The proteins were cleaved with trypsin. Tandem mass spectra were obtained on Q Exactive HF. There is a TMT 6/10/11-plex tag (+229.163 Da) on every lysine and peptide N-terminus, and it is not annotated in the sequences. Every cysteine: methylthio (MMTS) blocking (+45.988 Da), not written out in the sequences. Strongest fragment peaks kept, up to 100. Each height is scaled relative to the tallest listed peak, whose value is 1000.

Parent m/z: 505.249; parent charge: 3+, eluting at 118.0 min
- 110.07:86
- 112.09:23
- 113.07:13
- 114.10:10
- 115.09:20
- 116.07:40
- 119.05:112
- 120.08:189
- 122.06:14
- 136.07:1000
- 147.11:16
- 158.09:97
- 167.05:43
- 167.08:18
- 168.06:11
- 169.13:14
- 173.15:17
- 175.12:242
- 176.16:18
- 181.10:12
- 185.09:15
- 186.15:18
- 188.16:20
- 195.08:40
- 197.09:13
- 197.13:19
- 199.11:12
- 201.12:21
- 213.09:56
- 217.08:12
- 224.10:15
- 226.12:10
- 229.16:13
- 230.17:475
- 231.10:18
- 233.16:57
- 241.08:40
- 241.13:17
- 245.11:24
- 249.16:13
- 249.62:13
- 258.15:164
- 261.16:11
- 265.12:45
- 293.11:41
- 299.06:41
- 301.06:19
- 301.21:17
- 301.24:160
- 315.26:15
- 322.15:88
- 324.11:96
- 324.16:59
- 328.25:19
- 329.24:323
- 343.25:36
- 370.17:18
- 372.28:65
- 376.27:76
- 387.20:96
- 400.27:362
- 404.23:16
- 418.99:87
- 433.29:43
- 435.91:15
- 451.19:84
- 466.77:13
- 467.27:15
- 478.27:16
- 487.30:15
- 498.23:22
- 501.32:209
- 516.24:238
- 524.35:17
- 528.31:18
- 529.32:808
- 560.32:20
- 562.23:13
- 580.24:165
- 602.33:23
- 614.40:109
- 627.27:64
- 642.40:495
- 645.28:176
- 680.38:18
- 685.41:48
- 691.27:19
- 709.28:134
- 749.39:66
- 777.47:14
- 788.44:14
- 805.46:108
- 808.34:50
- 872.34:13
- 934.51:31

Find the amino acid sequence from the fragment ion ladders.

Precursor (3+) at m/z 505.249: neutral mass 1512.725 Da.

The y ladder begins at 19.018 (water plus a proton) and is read from the C-terminus:
y1 175.12: +156.10 = R
y2 322.15: +147.03 = M(+15.99)
y3 451.19: +129.04 = E
y4 580.24: +129.05 = E
y5 709.28: +129.04 = E
y6 872.34: +163.06 = Y
Step from the final y ion to the whole peptide (MH+): 641.39 = an unread stretch

Beginning at a proton (1.007), read the b ions from the N-terminus:
b1 329.24: +328.23 = V with the terminal +229.16
b2 400.27: +71.03 = A
b3 529.32: +129.05 = E
b4 642.40: +113.08 = L/I
b5 805.46: +163.06 = Y
b6 934.51: +129.05 = E

Match: VAELYEEEM[+15.9949]R, calculated mass 1512.733 Da. Telling L from I takes more than these masses.

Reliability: 99%
Annotation: y1 175.12, y2 322.15, y3 451.19, y4 580.24, y5 709.28, y6 872.34, b1 329.24, b2 400.27, b3 529.32, b4 642.40, b5 805.46, b6 934.51, y1-NH3 158.09, y2-CH4SO 258.15, y3-CH4SO 387.20, y4-CH4SO 516.24, y4-H2O 562.23, y5-CH4SO 645.28, y5-H2O 691.27, y6-CH4SO 808.34, a1 301.24, a2 372.28, a3 501.32, a4 614.40, a5 777.47, int. YE-CO 265.12, int. YE 293.11, R-NH3 immonium 112.09, Y immonium 136.07, intact tag 230.17